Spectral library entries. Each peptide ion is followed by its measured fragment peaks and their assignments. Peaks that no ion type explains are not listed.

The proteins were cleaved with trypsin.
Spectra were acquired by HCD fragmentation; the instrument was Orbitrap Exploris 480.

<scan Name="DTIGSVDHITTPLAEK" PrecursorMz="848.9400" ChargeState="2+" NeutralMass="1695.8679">
<mz_array>129.1019 130.0859 147.1124 189.0865 217.0814 258.1443 276.1549 312.1548 347.1916 387.1864 411.2236 456.2077 557.3280 610.3008 655.8497 658.3763 684.3604 740.9030 759.4232 791.4259 797.3771 825.3713 839.9341 872.5066 910.4603 938.4549 1009.5652 1021.4970 1039.5031 1122.5403 1124.5924 1140.5499 1223.6626 1310.6912 1350.6891 1367.7137 1421.7261 1550.7628</mz_array>
<intensity_array>37 28 68 18 37 42 44 32 54 14 12 18 100 12 15 23 52 37 59 23 16 43 34 36 12 37 39 11 23 38 52 43 19 16 27 50 25 18</intensity_array>
<assignment>"y_1-H2O+" "y_1-NH3+" "y_1+" "a_2+" "b_2+" "y_2-H2O+" "y_2+" "b_3-H2O+" "y_3+" "b_4+" "internal PLAE" "b_5-H2O+" "y_5+" "b_12-H2O++" "y_12++" "y_6+" "y_13++" "y_14++" "y_7+" "y_15++" "a_8+" "b_8+" "prec-H2O++" "y_8+" "a_9+" "b_9+" "y_9+" "b_10-H2O+" "b_10+" "b_11-H2O+" "y_10+" "b_11+" "y_11+" "y_12+" "b_13+" "y_13+" "b_14+" "b_15+"</assignment>
</scan>
Assignment confidence: 99%

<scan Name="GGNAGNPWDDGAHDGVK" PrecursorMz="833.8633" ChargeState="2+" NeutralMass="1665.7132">
<mz_array>147.1128 186.0872 229.0929 272.1350 284.1385 300.1302 303.2024 340.1247 357.1514 381.1522 399.1664 418.2297 453.1846 454.1674 471.1938 514.1957 555.2881 598.7690 683.3464 798.3732 825.3513 913.3994 1099.4795 1178.5223 1196.5319 1310.5830 1367.5973</mz_array>
<intensity_array>5 5 20 6 4 10 7 9 7 3 4 5 4 23 8 4 10 26 19 14 6 20 12 10 100 6 14</intensity_array>
<assignment>"y_1+" "internal NA" "b_3+" "a_4+" "internal PW" "b_4+" "y_3+" "b_5-NH3+" "b_5+" "internal DGAH" "internal PWD" "y_4+" "b_6-H2O+" "b_6-NH3+" "b_6+" "internal PWDD" "y_5+" "y_11++" "y_7+" "y_8+" "prec-NH3++" "y_9+" "y_10+" "y_11-H2O+" "y_11+" "y_12+" "y_13+"</assignment>
</scan>
Assignment confidence: 99%

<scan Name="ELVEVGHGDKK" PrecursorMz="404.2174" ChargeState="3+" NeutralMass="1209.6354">
<mz_array>110.0711 129.1020 130.0861 147.1124 195.0872 201.1230 215.1387 225.1230 229.1180 243.1339 275.2076 292.6607 321.1717 367.1357 370.7056 426.2214 435.2267 447.2560 484.7610 584.3140 641.3355 740.4034 869.4463</mz_array>
<intensity_array>42 85 33 53 20 100 76 18 54 11 65 19 33 24 47 86 50 30 36 16 73 41 19</intensity_array>
<assignment>"immonium H" "y_1-H2O+" "y_1-NH3+" "y_1+" "internal GH" "internal VE-CO" "a_2+" "b_2-H2O+" "internal VE" "b_2+" "y_2+" "y_5++" "y_6++" "internal GHGD" "y_7++" "y_8-H2O++" "y_8++" "y_4+" "y_9++" "y_5+" "y_6+" "y_7+" "y_8+"</assignment>
</scan>
Assignment confidence: 99%

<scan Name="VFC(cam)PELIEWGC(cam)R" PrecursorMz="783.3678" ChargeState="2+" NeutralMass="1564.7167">
<mz_array>120.0806 133.0427 175.1187 199.1073 219.1489 227.1023 247.1439 258.0905 308.1059 340.1860 379.1789 387.1326 392.1704 407.1741 500.2167 578.2495 580.2814 651.2911 660.2962 707.2919 820.3755 933.4592 1062.5020 1159.5538 1319.5847</mz_array>
<intensity_array>14 49 4 3 23 7 17 3 4 7 3 9 7 12 4 15 10 5 8 21 23 17 10 100 17</intensity_array>
<assignment>"immonium F" "immonium C(cam)" "y_1+" "internal PE-CO" "a_2+" "internal PE" "b_2+" "internal C(cam)P" "internal FC(cam)" "internal PEL" "a_3+" "internal C(cam)PE" "y_3+" "b_3+" "internal C(cam)PEL" "y_4+" "y_9++" "y_10-H2O++" "y_10++" "y_5+" "y_6+" "y_7+" "y_8+" "y_9+" "y_10+"</assignment>
</scan>
Assignment confidence: 99%

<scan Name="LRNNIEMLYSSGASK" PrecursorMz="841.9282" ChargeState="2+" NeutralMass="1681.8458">
<mz_array>129.1019 130.0859 136.0753 147.1124 216.1338 234.1444 253.1653 305.1813 362.2023 436.2258 449.2340 492.7675 536.2661 611.3614 680.8370 699.3297 740.4034 812.4138 832.9226 871.4425 943.4543 956.5312 984.5275 1072.4940 1119.5957 1147.5907 1206.6287 1234.6239 1293.6616 1321.6542 1378.6736 1413.6627 1421.7189 1449.7118 1508.7468 1536.7428</mz_array>
<intensity_array>50 21 40 51 24 100 16 24 43 11 42 16 58 14 13 46 42 20 59 44 23 25 87 23 23 71 12 32 12 26 35 12 39 72 15 30</intensity_array>
<assignment>"y_1-H2O+" "y_1-NH3+" "immonium Y" "y_1+" "y_2-H2O+" "y_2+" "b_2-NH3+" "y_3+" "y_4+" "b_7++" "y_5+" "b_8++" "y_6+" "b_5+" "b_12-H2O++" "y_7+" "b_6+" "y_8+" "prec-H2O++" "b_7+" "y_9+" "a_8+" "b_8+" "y_10+" "a_9+" "b_9+" "a_10+" "b_10+" "a_11+" "b_11+" "b_12+" "y_13+" "a_13+" "b_13+" "a_14+" "b_14+"</assignment>
</scan>
Assignment confidence: 99%